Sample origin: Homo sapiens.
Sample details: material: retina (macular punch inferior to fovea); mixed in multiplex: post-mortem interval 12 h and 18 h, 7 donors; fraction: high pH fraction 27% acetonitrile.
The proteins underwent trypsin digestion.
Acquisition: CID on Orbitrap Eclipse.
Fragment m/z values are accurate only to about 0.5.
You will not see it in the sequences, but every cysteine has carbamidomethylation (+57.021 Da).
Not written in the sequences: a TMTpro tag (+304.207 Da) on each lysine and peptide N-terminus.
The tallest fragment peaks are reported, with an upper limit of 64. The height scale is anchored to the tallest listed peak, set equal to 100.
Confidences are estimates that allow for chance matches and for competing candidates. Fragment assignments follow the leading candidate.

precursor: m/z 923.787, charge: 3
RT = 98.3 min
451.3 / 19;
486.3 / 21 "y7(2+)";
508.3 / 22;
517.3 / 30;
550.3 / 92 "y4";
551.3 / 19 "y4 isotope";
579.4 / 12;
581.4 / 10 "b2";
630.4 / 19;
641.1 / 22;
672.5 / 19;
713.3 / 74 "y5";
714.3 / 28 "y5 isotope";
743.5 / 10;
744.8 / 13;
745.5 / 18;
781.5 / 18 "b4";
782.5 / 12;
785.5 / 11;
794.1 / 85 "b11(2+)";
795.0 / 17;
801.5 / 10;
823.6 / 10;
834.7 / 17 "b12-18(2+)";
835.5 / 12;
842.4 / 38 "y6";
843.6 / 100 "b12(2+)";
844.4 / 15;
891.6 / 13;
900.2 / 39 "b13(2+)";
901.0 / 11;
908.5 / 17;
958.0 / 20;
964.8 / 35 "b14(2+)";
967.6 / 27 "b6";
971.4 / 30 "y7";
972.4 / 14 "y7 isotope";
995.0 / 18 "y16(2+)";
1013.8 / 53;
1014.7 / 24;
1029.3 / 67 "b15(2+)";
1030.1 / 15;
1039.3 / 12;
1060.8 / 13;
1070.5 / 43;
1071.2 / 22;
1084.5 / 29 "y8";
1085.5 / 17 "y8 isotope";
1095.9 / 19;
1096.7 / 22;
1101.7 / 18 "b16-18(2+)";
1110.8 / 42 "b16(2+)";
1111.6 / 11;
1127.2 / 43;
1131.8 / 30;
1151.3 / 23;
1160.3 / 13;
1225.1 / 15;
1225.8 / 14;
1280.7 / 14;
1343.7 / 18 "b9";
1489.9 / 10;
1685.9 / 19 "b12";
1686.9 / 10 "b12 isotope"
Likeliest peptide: LYSLSVDNFNEVLEEYPM[Oxidation]MR [0.50]; or LYSLSVDNFNEVLEEYPMM[Oxidation]R [0.45]
These differ only in where the modification sits.